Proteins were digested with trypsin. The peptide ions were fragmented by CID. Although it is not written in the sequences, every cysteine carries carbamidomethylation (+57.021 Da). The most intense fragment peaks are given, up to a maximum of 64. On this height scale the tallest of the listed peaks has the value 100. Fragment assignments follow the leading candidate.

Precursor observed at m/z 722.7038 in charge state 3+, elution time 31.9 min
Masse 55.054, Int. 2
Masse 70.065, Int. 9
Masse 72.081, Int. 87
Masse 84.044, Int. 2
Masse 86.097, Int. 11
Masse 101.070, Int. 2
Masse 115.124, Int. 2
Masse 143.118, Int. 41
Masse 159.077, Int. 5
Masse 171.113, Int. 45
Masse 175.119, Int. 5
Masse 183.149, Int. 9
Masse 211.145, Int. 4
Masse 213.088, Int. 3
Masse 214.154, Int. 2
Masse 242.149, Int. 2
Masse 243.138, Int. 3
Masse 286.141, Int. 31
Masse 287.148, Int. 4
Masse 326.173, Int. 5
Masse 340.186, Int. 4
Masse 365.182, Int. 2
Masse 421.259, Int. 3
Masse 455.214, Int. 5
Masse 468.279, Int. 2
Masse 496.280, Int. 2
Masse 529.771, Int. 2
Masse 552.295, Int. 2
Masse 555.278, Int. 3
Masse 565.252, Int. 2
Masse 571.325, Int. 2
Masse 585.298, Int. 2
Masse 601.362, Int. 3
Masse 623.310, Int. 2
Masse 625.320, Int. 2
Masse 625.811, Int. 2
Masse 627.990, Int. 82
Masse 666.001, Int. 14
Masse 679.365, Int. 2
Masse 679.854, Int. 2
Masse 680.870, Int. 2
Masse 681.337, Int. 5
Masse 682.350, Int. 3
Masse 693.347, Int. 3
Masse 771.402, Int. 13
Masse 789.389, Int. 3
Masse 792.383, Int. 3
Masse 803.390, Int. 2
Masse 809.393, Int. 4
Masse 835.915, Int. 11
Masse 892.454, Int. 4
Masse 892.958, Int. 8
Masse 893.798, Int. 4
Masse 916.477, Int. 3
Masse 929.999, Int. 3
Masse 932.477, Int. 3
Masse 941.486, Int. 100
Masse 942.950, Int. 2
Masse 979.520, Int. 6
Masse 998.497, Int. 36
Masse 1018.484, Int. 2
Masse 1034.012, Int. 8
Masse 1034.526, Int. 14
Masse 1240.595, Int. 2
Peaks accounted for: no ion series assigned
Match: not identified